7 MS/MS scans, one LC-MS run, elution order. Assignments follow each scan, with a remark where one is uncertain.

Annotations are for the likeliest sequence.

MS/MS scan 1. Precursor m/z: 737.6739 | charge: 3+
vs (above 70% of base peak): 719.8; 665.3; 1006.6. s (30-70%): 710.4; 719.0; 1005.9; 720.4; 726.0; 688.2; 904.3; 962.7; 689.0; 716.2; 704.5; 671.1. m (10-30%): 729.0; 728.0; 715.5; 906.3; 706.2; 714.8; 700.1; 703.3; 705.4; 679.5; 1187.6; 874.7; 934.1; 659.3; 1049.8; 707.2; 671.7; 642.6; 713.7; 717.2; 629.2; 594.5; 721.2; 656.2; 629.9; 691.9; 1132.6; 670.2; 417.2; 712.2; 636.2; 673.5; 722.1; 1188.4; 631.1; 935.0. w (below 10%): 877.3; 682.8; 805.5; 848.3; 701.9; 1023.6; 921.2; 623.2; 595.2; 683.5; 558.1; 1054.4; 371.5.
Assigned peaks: y6 at 659.3, y13^2 at 805.5, y16^2 at 934.1, y16^3 at 623.2, y17^2 at 962.7, y18^2 at 1005.9, y18^3 at 671.1, y19^2 at 1049.8, b13^2 at 703.3, b17^2 at 904.3
ID: LSSGGAEM(+31.99)FHVQEM(+15.99)VVGQEK (0.35)

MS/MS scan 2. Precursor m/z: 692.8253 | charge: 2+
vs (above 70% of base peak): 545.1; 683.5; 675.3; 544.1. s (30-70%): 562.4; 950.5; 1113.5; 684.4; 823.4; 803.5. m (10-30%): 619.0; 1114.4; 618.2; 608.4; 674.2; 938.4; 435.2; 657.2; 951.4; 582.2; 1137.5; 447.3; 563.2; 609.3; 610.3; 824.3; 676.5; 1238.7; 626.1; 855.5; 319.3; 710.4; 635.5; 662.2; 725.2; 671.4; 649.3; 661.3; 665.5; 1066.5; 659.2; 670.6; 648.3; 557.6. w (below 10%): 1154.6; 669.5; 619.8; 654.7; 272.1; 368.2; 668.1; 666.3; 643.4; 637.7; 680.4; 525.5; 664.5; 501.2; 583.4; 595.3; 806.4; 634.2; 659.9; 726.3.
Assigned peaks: y3 at 319.3, y4 at 447.3, y5 at 562.4, y6 at 675.3, y7 at 803.5, y8 at 950.5, y9 at 1113.5, y9^2 at 557.6, y11^2 at 635.5, b3 at 272.1, b4 at 435.2, b5 at 582.2, b6 at 710.4, b7 at 823.4, b8 at 938.4, b9 at 1066.5, b10 at 1137.5, b11 at 1238.7, b7-17 at 806.4, precursor-18^2 at 683.5, y5 isotope at 563.2, b5 isotope at 583.4, b7 isotope at 824.3, y8 isotope at 951.4, y9 isotope at 1114.4
ID: DGVM(+31.99)FQIDQATK (0.90)
Modified residues: dioxidation on M4; Residues whose order the peaks leave open: G2-V3

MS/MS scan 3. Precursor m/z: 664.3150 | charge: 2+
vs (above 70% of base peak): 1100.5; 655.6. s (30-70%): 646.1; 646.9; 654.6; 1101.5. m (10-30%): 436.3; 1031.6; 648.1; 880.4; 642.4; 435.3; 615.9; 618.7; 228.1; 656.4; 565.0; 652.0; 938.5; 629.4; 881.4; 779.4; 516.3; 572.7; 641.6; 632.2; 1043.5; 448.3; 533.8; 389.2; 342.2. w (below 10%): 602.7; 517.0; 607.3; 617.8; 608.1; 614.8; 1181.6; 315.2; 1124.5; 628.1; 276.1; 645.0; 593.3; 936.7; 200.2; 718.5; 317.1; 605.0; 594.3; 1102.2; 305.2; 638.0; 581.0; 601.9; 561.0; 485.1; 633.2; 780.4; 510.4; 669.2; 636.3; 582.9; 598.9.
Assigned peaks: y3 at 317.1, y5 at 593.3, y7 at 779.4, y8 at 880.4, y9 at 1043.5, y10 at 1100.5, y11^2 at 607.3, b2 at 228.1, b4 at 448.3, b10 at 1124.5, b11 at 1181.6, b6-18 at 646.1, a2 at 200.2, a6 at 636.3, precursor-18^2 at 655.6, y7 isotope at 780.4, y8 isotope at 881.4, y10 isotope at 1101.5
ID: NLGM(+31.99)TDAFELGK (0.90)
Modified residues: dioxidation on M4; Residues whose order the peaks leave open: D6-A7, F8-E9

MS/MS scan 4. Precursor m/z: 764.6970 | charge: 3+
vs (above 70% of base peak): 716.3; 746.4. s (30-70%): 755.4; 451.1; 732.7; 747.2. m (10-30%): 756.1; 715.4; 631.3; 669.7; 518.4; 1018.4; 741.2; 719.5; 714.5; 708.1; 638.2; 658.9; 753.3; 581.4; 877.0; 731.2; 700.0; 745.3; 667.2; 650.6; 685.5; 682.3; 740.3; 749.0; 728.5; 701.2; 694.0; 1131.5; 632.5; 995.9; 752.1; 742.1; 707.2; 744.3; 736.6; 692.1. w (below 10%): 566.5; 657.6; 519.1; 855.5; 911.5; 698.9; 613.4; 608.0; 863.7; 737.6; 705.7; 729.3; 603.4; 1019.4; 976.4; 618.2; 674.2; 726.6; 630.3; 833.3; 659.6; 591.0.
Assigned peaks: y6 at 740.3, y7 at 855.5, y8 at 1018.4, y9 at 1131.5, y10^2 at 630.3, y11^2 at 658.9, y12^2 at 715.4, y15^2 at 877.0, b9 at 976.4, b11^2 at 581.4, b13^2 at 719.5, b7-18 at 716.3, y8 isotope at 1019.4
ID: TTTHVPPELGQIM(+31.99)DSETFEK (0.40)

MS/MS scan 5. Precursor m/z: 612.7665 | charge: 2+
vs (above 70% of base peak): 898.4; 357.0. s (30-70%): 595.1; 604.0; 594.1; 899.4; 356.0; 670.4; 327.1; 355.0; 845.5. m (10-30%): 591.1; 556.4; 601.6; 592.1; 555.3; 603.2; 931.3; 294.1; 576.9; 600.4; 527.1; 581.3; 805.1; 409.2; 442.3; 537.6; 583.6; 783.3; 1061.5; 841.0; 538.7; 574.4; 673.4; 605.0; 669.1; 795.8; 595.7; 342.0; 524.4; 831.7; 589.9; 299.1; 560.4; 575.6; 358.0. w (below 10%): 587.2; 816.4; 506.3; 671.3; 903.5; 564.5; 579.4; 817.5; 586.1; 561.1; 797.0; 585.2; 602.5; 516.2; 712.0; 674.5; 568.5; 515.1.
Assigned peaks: y2 at 294.1, y3 at 409.2, y4 at 556.4, y5 at 670.4, y6 at 783.3, y7 at 898.4, y8 at 1061.5, b2 at 327.1, b4 at 555.3, b6 at 816.4, b7 at 931.3, a2 at 299.1, precursor-18^2 at 604.0, y5 isotope at 671.3, y7 isotope at 899.4
ID: YM(+31.99)DINFDFK (0.85)
Modified residues: dioxidation on M2; Residues whose order the peaks leave open: F8-K9

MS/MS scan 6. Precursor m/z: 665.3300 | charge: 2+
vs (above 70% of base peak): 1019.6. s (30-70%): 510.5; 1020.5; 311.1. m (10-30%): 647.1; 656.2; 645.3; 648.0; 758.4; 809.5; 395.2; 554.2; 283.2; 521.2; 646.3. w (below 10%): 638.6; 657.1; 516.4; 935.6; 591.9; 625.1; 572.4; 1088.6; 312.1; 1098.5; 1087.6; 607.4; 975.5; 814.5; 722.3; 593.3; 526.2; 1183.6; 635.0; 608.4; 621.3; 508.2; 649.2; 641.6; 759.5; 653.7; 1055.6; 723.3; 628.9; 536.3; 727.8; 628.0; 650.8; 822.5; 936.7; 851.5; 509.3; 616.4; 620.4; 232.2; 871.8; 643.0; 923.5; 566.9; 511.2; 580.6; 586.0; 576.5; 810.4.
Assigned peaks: y2 at 232.2, y3 at 395.2, y4 at 508.2, y5 at 607.4, y6 at 722.3, y7 at 809.5, y9 at 1019.6, y9^2 at 510.5, y10^2 at 591.9, b2 at 311.1, b4 at 521.2, b7 at 822.5, b8 at 935.6, b9 at 1098.5, a2 at 283.2, precursor-18^2 at 656.2, y7 isotope at 810.4, b8 isotope at 936.7, y9 isotope at 1020.5
ID: FM(+31.99)PLSDVLYGR (0.90)
Modified residues: dioxidation on M2; Residues whose order the peaks leave open: P3-L4, G10-R11

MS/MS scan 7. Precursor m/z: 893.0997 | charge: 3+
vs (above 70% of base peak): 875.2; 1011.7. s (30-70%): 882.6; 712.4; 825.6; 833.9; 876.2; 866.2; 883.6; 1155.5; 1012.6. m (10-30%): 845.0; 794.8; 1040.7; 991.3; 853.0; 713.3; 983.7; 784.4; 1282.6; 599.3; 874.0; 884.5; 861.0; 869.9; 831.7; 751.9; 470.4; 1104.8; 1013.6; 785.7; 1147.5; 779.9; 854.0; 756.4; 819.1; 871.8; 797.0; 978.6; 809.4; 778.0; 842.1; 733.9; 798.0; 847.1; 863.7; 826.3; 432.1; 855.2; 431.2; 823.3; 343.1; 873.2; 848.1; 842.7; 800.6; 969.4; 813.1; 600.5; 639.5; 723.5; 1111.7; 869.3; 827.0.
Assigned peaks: no assignments
ID: unassigned

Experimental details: Protease for the digest: trypsin. Mass spectrometer Orbitrap Fusion Lumos, fragmentation CID. MS2 resolution: low (0.5 m/z tolerance).